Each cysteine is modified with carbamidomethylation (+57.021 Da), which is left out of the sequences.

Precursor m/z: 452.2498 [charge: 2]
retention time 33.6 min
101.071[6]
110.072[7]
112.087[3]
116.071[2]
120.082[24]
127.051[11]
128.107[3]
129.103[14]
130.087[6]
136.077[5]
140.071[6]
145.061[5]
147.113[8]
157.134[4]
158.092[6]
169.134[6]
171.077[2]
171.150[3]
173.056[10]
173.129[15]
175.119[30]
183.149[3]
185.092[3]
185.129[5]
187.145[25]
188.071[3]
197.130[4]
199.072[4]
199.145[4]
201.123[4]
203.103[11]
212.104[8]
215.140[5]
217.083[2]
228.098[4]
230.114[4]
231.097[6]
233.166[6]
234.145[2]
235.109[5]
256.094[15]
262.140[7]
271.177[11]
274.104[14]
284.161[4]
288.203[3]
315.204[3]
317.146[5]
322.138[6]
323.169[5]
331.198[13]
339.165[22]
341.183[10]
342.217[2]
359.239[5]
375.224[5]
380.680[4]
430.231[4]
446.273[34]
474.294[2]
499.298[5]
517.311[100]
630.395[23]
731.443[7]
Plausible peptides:
- GDTLASAIR (99%)
PTMs: none
Elemental formula: C37H66N12O14
Calculated mass: 902.4821 Da
Precursor error: +3.2 ppm
Intensity explained: 57%
Measured neutral mass: 902.485 Da
Fragment annotation: 175.119 y1, 288.203 y2, 359.239 y3, 446.273 y4, 517.311 y5, 630.395 y6, 731.443 y7, 173.056 b2, 274.104 b3, 158.092 y1-NH3, 271.177 y2-NH3, 342.217 y3-NH3, 499.298 y5-H2O, 256.094 b3-H2O, 145.061 a2, 157.134 internal LA-CO, 185.129 internal LA, 187.145 internal TL-CO, 197.130 internal TL-H2O, 199.072 internal DT-H2O, 212.104 internal ASA-H2O, 215.140 internal TL, 217.083 internal DT, 230.114 internal ASA, 112.087 R-NH3 immonium

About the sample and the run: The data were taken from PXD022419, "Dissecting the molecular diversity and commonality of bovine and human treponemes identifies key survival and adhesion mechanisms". The sample: material: cell pellet. The protease used was trypsin. Measured on Q Exactive.